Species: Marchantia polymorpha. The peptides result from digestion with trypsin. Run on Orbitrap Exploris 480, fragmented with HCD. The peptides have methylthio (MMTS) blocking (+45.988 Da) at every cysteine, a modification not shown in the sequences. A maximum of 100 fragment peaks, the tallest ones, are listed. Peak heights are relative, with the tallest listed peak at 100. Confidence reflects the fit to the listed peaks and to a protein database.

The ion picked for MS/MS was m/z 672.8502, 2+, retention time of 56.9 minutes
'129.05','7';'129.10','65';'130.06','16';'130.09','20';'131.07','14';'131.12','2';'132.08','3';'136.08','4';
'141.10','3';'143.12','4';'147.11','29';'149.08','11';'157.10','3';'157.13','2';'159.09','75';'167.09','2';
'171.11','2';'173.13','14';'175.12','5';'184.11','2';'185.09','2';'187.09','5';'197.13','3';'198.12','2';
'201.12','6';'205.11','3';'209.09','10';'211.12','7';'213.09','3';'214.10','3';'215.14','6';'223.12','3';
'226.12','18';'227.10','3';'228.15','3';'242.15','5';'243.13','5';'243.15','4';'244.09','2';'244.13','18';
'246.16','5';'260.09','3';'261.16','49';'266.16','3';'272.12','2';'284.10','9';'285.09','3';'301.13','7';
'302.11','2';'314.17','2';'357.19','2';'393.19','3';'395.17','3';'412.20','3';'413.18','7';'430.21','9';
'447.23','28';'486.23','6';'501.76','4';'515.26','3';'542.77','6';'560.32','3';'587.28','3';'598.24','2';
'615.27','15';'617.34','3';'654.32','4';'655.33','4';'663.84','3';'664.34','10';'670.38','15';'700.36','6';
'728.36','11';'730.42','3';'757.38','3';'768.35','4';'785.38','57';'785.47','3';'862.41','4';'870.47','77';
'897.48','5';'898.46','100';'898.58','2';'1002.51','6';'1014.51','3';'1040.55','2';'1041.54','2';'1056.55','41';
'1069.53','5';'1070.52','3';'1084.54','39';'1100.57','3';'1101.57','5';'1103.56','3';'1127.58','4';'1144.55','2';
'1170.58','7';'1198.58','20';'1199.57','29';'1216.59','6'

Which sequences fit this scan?
AREEELGIWNK [99%]

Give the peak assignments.
b8 at 898.46 | a8 at 870.47 | imm W at 159.09 | y1-H2O at 129.10 | b7 at 785.38 | y2 at 261.16 | a9 at 1056.55 | b9 at 1084.54 | y1 at 147.11 | y3 at 447.23 | b10 at 1198.58 | y1-NH3 at 130.09 | y2-NH3 at 244.13 | b5 at 615.27 | b6 at 728.36 | parent-NH3++ at 664.34 | y3-NH3 at 430.21 | b2-NH3 at 211.12 | a10 at 1170.58 | int. WN at 301.13 | b9++ at 542.77 | b4 at 486.23 | int. EL-CO at 215.14 | a6 at 700.36 | int. EL at 243.13 | y2-H2O at 243.15 | int. LG-CO at 143.12 | b7-NH3 at 768.35 | b2 at 228.15 | a7 at 757.38 | a5 at 587.28 | y6 at 730.42 | y5 at 617.34 | b7++ at 393.19 | y4 at 560.32 | parent-H2O++ at 663.84 | int. LG at 171.11 | b5-NH3 at 598.24 | b3 at 357.19

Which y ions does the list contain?
y1, y2, y3, y4, y5 and y6.

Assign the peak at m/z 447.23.
m/z 447.23 = y3; the last 3 residues (WNK), charge 1+.

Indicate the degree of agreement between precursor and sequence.
theoretical_mz=672.8490; error=+1.8 ppm.